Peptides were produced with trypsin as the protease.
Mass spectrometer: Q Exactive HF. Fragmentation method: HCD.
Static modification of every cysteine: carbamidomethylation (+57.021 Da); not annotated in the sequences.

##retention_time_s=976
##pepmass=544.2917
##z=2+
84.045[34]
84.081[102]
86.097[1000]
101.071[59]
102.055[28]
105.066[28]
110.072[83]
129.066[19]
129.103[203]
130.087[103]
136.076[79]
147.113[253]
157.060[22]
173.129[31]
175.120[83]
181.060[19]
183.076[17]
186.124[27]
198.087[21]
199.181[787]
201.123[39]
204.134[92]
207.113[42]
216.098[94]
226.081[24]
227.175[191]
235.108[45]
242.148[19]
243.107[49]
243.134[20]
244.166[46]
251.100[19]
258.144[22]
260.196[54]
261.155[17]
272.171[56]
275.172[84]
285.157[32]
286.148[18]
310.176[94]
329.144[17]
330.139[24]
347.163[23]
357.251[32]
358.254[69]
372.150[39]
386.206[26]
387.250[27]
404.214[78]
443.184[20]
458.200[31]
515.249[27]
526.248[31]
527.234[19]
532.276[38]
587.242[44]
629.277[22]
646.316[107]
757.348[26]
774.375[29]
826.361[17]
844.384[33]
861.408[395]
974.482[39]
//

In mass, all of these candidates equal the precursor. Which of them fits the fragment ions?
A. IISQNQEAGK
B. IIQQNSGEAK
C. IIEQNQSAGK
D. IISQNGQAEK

The answer is A, IISQNQEAGK.

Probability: 99%
Matched peaks: imm(L/I) (86.097), a2+ (199.181), y8+ (861.408), y1+ (147.113), y1-H2O+ (129.103), b2+ (227.175), y6+ (646.316), y1-NH3+ (130.087), imm(K-NH3) (84.081), SQ internal (216.098), y2+ (204.134), y3+ (275.172), y4+ (404.214), imm(Q) (101.071), QN internal (243.107), IS internal (201.123), y9+ (974.482), NQE internal (372.150), y5+ (532.276), imm(E-H2O) (84.045), y8-NH3+ (844.384), IS-CO internal (173.129), SQNQ internal (458.200), y7+ (774.375), imm(E) (102.055), y2-H2O+ (186.124), y5-NH3+ (515.249), y7-NH3+ (757.348), y4-H2O+ (386.206), SQN internal (330.139), y3-NH3+ (258.144), SQ-H2O internal (198.087), AG internal (129.066), QEA internal (329.144)